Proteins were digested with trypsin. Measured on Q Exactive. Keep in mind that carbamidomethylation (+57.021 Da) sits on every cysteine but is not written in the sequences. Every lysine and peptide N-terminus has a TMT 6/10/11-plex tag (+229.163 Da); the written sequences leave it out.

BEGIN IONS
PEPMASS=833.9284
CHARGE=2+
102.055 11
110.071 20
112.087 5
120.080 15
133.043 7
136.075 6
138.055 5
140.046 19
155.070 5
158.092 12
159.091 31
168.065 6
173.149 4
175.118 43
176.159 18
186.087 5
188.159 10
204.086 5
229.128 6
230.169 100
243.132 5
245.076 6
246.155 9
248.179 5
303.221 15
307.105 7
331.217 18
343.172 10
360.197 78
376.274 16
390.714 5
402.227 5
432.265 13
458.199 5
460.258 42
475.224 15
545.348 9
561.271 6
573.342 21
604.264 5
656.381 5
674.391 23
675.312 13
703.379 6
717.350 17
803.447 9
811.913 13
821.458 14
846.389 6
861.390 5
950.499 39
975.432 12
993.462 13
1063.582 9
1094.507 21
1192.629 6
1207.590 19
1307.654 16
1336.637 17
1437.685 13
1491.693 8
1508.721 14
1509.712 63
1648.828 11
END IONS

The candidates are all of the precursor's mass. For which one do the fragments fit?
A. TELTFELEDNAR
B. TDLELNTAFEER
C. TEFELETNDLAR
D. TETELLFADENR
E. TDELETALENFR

A: TELTFELEDNAR. Count of matched b and y ions: 20 for A, 3 for B, 6 for C, 8 for D and 3 for E.

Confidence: high
Peak annotations: y1 (175.12) | y2 (246.16) | y3 (360.20) | y4 (475.22) | y5 (604.26) | y6 (717.35) | y7 (846.39) | y8 (993.46) | y9 (1094.51) | y10 (1207.59) | y11 (1336.64) | b1 (331.22) | b2 (460.26) | b3 (573.34) | b4 (674.39) | b5 (821.46) | b6 (950.50) | b7 (1063.58) | b8 (1192.63) | b9 (1307.65) | y1-NH3 (158.09) | y2-NH3 (229.13) | y3-NH3 (343.17) | y4-NH3 (458.20) | b4-H2O (656.38) | b5-H2O (803.45) | a1 (303.22) | a2 (432.27) | a3 (545.35) | internal-NA (186.09) | internal-EL (243.13) | internal-ED (245.08) | Imm-E (102.06) | Imm-R-NH3 (112.09) | Imm-F (120.08) | tag ion (230.17)